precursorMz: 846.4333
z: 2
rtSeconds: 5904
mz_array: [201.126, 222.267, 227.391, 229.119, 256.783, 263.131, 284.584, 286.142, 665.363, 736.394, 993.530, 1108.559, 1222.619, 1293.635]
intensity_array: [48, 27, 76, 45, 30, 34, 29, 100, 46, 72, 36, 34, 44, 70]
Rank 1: DIGLANDGSIAGINYAK (near certain, 99%)
Formula: C73H118N20O26
Calculated mass: 1690.8526 Da
Precursor mass error: -0.3 ppm
Intensity explained: 72%
Cleavages seen: 8 of 16
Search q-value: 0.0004
Source protein: Maltooligosaccharide ABC transporter solute-binding lipoprotein (malX, P59214)
Location: 221-237
Neutral mass: 1690.852 Da
Fragment annotation: y(6) = 665.363, y(7) = 736.394, y(10) = 993.530, y(11) = 1108.559, y(12) = 1222.619, y(13) = 1293.635, b(2) = 229.119, b(3) = 286.142, a(2) = 201.126

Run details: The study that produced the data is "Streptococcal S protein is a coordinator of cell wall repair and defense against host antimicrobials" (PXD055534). The sample comes from Streptococcus pneumoniae D39. The study examines how the conserved streptococcal S protein (Ess) coordinates cell wall repair and modification in Streptococcus pneumoniae. Proteins interacting with the S protein were identified by GFP-Trap pull-down of a GFP-Ess fusion strain compared with a strain expressing GFP alone as a negative control, followed by LC-MS/MS. The sample: strain: D39; material: cell lysate; medium: C+Y medium; time: exponential phase (OD600 0.2); extract: GFP-Trap pull-down. Protein cleavage by trypsin. The mass spectrometer was Orbitrap Exploris 480.